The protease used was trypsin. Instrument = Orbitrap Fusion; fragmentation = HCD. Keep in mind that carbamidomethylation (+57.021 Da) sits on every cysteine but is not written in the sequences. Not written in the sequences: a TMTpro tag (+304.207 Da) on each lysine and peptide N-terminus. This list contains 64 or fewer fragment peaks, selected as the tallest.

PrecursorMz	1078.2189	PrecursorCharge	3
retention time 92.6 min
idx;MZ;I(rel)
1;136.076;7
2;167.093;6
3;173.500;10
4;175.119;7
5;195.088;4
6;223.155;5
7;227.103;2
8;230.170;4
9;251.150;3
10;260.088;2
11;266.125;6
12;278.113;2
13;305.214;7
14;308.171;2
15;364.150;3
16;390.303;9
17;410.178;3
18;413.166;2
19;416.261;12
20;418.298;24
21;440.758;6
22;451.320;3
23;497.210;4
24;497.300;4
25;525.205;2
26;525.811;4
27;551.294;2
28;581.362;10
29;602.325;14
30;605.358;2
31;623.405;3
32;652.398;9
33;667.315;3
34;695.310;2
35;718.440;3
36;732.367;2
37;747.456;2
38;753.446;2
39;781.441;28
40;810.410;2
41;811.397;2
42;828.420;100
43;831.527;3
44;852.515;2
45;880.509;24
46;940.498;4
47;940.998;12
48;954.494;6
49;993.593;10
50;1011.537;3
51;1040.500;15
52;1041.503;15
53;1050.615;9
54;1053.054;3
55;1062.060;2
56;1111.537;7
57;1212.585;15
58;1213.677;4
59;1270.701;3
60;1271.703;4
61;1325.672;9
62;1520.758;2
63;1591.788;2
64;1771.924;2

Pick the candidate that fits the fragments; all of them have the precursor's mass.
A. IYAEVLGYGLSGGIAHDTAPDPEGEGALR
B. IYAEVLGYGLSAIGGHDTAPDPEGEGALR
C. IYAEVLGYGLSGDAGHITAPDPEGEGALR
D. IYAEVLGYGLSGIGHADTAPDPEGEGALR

Option C: IYAEVLGYGLSGDAGHITAPDPEGEGALR. Number of matched b and y ions: 16 for A, 16 for B, 18 for C and 16 for D.

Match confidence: 99%
Annotated peaks:
m/z 828.420: y8
m/z 781.441: b4
m/z 880.509: b5
m/z 418.298: b1
m/z 1041.503: y10 isotope
m/z 1212.585: y12
m/z 1040.500: y10
m/z 602.325: y6
m/z 416.261: y4
m/z 993.593: b6
m/z 581.362: b2
m/z 390.303: a1
m/z 1050.615: b7
m/z 1325.672: y13
m/z 652.398: b3
m/z 305.214: cleaved tag
m/z 175.119: y1
m/z 136.076: immonium Y
m/z 1111.537: y11
m/z 167.093: internal-GH-CO
m/z 266.125: internal-AGH
m/z 954.494: b16++
m/z 223.155: internal-HI-CO
m/z 195.088: internal-GH
m/z 1213.677: b8
m/z 1271.703: b9 isotope
m/z 251.150: internal-HI
m/z 1270.701: b9
m/z 364.150: internal-YAE
m/z 810.410: y8-H2O
m/z 308.171: internal-GHI
m/z 811.397: y8-NH3
m/z 413.166: internal-PEGE
m/z 260.088: internal-SGD
m/z 852.515: a5
m/z 278.113: internal-GYG
m/z 753.446: a4
m/z 1520.758: b28-H2O++
m/z 227.103: internal-PE
Another precursor seems to contribute: QATLIPDDIFDATK (2+), giving y1 451.320, b3 605.358, y3 623.405, b4 718.440, b5 831.527